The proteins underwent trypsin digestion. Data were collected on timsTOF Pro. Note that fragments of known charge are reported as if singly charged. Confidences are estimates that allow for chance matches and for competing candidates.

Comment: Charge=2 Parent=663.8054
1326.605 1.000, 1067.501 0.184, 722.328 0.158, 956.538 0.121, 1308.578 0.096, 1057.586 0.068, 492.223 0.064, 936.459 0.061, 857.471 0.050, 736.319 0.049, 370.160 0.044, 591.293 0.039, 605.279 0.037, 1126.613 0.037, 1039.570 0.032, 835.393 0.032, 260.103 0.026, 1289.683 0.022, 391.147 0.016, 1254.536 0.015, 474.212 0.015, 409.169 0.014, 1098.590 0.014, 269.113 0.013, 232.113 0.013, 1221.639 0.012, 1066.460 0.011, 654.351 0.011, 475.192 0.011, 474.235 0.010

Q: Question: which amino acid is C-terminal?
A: K = lysine.

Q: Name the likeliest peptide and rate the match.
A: C[Carbamidomethyl]VMK[hydroxyisobutyryl]MVC[Carbamidomethyl]ANK
P(correct): 90%

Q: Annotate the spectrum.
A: 492.223: y4 | 591.293: y5 | 722.328: y6 | 936.459: y7 | 1067.501: y8 | 260.103: b2 | 391.147: b3 | 605.279: b4 | 736.319: b5 | 835.393: b6 | 1066.460: b8 | 474.212: y4-H2O | 475.192: y4-NH3 | 232.113: a2 | 1326.605: prec

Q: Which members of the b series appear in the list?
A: b2, b3, b4, b5, b6 and b8.

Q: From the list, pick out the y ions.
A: y4, y5, y6, y7 and y8.